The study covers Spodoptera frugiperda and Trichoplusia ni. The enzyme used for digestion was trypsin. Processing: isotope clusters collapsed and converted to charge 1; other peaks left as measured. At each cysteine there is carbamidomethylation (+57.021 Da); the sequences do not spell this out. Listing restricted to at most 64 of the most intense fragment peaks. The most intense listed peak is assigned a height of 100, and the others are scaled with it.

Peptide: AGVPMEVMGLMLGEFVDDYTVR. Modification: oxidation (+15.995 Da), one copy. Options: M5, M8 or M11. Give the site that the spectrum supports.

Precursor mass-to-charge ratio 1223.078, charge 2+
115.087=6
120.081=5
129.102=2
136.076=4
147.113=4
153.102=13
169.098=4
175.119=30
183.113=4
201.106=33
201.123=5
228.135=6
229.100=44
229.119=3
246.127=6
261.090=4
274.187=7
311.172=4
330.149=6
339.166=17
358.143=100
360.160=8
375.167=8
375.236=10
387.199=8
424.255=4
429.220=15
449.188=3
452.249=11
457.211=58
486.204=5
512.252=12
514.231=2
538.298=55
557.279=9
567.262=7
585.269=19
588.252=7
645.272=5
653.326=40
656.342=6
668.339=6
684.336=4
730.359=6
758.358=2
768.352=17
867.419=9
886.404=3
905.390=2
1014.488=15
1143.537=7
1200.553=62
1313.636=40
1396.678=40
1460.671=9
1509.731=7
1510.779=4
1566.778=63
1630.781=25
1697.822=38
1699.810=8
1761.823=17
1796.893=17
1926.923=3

Result: site M11, AGVPMEVMGLM[+15.9949]LGEFVDDYTVR. The modification must be on M11, not on M8, to fit y12 at 1460.671 and y14 at 1630.781. Localization to M11 is in line with b6 at 585.269, y14 at 1630.781 and y15 at 1761.823; localization to M5 is not.

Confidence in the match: very strong
Peak identities:
358.143 internal PME
1566.778 y14-CH4SO
1200.553 y10
457.211 internal VPME
538.298 y4
1396.678 y12-CH4SO
653.326 y5
1313.636 y11
1697.822 y15-CH4SO
175.119 y1
1630.781 y14
585.269 b6
768.352 y6
1761.823 y15
1796.893 y16-CH4SO
1014.488 y8
375.236 y3
1460.671 y12
867.419 y7
557.279 a6
360.160 internal MEV
274.187 y2
1143.537 y9
588.252 internal PMEVM
567.262 b6-H2O
228.135 b3
656.342 a7
645.272 internal PMEVMG
120.081 immonium F
136.076 immonium Y
684.336 b7
449.188 internal MGLM[+15.9949]